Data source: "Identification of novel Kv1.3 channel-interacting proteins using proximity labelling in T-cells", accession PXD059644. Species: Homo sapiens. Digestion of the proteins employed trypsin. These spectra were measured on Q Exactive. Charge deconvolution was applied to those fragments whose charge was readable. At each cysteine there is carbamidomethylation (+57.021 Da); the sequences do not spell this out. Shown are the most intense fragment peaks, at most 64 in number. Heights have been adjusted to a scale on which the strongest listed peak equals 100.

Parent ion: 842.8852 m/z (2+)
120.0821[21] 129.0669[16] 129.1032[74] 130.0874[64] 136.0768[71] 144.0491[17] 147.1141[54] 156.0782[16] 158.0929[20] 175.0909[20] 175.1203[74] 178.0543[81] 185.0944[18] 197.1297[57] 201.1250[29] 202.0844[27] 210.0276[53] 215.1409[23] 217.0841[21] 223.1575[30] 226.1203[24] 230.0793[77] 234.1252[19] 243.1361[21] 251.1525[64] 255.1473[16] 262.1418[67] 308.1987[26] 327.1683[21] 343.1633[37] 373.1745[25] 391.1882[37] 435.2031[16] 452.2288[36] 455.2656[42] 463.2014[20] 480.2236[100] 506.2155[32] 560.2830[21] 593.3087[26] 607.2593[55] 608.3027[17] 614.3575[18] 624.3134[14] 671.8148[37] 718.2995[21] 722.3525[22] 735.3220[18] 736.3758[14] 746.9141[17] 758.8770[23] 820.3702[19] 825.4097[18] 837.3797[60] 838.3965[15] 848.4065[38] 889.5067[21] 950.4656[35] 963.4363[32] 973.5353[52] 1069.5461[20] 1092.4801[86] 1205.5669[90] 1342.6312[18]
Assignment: NDLHLEDIQTDEDK
Confidence: very strong, 99%
Elemental formula: C69H109N19O30; Calculated monoisotopic mass: 1683.7588 Da; Precursor error: -1.7 ppm; Bond coverage: 12 of 13; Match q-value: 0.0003; Taxon: Homo sapiens
Interpreted peaks: 129.1032 y1-H2O, 130.0874 y1-NH3, 147.1141 y1, 202.0844 a2, 215.1409 int(LE-CO), 217.0841 int(TD), 223.1575 int(LH-CO), 230.0793 b2, 243.1361 int(LE), 251.1525 int(LH), 262.1418 y2, 343.1633 b3, 373.1745 y3-H2O, 391.1882 y3, 452.2288 a4, 463.2014 b4-NH3, 480.2236 b4, 506.2155 y4, 593.3087 b5, 607.2593 y5, 671.8148 y11++, 718.2995 y6-NH3, 722.3525 b6, 735.3220 y6, 837.3797 b7, 848.4065 y7, 950.4656 b8, 963.4363 y8, 1092.4801 y9, 1205.5669 y10, 1342.6312 y11